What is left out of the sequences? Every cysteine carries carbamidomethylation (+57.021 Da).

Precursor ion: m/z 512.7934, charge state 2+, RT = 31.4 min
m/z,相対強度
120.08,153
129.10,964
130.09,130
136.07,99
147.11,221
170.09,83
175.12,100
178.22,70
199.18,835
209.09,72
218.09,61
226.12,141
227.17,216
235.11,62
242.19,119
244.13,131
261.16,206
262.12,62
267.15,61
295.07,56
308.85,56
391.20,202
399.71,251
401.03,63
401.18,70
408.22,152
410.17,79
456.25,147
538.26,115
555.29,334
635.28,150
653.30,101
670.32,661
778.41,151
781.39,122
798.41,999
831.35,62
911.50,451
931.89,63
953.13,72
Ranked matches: {"ILKDFFNK": "99%"}
Monoisotopic mass: 1023.5753 Da | Error: -3.0 ppm | Intensity explained: 82% | Cleavages seen: 7 of 7 | From protein: DUF1574 domain-containing protein (Fjoh_0300, A5FN88) | Residues: 285-292
Explained peaks: 147.11: y1, 261.16: y2, 408.22: y3, 555.29: y4, 670.32: y5, 798.41: y6, 399.71: y6^2, 911.50: y7, 456.25: y7^2, 227.17: b2, 129.10: y1-H2O, 130.09: y1-NH3, 244.13: y2-NH3, 391.20: y3-NH3, 538.26: y4-NH3, 653.30: y5-NH3, 781.39: y6-NH3, 199.18: a2, 242.19: LK internal, 262.12: FN internal, 410.17: DFF internal, 120.08: immonium F

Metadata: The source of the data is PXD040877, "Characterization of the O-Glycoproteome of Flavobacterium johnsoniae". Biological source: Flavobacterium johnsoniae UW101. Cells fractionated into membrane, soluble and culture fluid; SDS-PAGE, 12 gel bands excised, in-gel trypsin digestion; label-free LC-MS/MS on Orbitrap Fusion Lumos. Digestion was done with trypsin. The instrument was Orbitrap Fusion Lumos.